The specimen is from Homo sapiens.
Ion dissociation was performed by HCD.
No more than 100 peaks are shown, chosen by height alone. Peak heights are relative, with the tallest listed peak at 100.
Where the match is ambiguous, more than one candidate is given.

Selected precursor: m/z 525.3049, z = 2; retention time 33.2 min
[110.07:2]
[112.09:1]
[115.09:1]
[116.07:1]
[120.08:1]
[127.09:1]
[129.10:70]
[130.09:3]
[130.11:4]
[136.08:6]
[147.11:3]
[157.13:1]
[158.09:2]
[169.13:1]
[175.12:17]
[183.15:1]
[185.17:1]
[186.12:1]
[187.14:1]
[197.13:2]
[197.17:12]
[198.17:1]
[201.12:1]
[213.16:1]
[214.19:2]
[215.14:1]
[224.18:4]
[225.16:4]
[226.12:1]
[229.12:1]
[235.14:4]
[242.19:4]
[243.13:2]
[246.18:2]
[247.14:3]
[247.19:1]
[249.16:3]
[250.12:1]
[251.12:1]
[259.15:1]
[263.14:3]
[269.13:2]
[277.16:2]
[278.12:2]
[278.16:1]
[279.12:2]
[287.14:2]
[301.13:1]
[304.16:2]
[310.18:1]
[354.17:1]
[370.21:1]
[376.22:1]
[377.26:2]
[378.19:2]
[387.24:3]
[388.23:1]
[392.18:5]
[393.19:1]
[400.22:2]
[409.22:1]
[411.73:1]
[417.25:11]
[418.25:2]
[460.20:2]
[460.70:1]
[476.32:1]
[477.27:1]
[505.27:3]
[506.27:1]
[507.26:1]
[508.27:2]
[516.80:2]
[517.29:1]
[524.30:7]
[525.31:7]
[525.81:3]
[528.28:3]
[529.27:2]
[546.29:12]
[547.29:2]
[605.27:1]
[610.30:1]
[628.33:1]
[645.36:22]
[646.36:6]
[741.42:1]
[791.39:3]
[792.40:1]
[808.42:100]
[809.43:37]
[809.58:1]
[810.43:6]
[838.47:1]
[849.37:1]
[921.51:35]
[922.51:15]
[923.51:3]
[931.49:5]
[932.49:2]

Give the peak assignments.
immonium R-NH3 at 112.09 | immonium Y at 136.08 | y1-NH3 at 158.09 | y1 at 175.12 | internal VE-CO at 201.12 | a2 at 214.19 | internal EI-CO at 215.14 | b2-H2O at 224.18 | b2-NH3 at 225.16 | internal VE at 229.12 | internal YV-CO at 235.14 | b2 at 242.19 | internal EI at 243.13 | internal IY-CO at 249.16 | internal YV at 263.14 | internal IY at 277.16 | internal IY M+1 at 278.16 | y2-NH3 at 287.14 | y2 at 304.16 | internal IYV at 376.22 | a3 at 377.26 | b3-H2O at 387.24 | b3-NH3 at 388.23 | internal YVE at 392.18 | internal YVE M+1 at 393.19 | y3-NH3 at 400.22 | y3 at 417.25 | y3 M+1 at 418.25 | internal IYVE at 505.27 | internal IYVE M+1 at 506.27 | precursor-NH3^2 at 516.80 | precursor-NH3^2 M+1 at 517.29 | precursor^2 at 525.31 | precursor^2 M+1 at 525.81 | y4-H2O at 528.28 | y4-NH3 at 529.27 | y4 at 546.29 | y4 M+1 at 547.29 | y5-NH3 at 628.33 | y5 at 645.36 | y5 M+1 at 646.36 | y6 at 808.42 | y6 M+1 at 809.43 | y6 M+2 at 810.43 | y7 at 921.51 | y7 M+1 at 922.51 | y7 M+2 at 923.51

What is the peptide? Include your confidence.
1. KIYVEIER, 0.99

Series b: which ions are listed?
b2.

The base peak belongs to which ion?
At m/z 808.42: y6, corresponding to the last 6 residues (YVEIER), charge 1+.

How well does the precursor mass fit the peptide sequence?
theoretical_mz=525.3031; error=+3.4 ppm.